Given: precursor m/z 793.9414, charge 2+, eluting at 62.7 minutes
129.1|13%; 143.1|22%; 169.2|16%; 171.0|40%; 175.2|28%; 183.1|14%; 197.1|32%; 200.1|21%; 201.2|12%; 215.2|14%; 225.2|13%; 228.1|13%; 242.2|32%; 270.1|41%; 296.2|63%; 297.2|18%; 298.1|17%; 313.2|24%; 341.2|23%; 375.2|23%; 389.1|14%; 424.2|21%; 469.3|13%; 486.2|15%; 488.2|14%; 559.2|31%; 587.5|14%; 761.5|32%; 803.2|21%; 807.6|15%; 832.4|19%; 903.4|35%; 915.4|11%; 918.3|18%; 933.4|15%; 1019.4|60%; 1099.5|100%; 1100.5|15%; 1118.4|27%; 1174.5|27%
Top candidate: LGAVM(+15.99)PVAAGAFPLTR, 0.99
Mods: oxidation on M5
Chemical formula: C72H119N19O19S
Calculated mass: 1585.8650 Da
Error: +2.0 ppm
Bond coverage: 10 of 15
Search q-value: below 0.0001
Neutral mass: 1585.868 Da
Residues the ladder does not order: L1-G2, P6-V7, G10-F12, L14-T15
Peak identities: 1099.5 y_11, 171.0 b_2, 903.4 y_9, 242.2 b_3, 761.5 y_7, 175.2 y_1, 313.2 a_4, 341.2 b_4, 143.1 a_2, 832.4 y_8, 486.2 y_4, 1100.5 y_11 iso1, 488.2 b_5, 389.1 y_3, 469.3 y_4-NH3

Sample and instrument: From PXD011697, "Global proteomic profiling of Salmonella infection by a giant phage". The biological source of the sample is Salmonella phage SPN3US. The sample: material: cells; medium: M9CA medium with glucose. Proteolysis was carried out with trypsin. Tandem mass spectra were obtained on Orbitrap Fusion Lumos. Expect fragment mass errors of up to 0.5 m/z.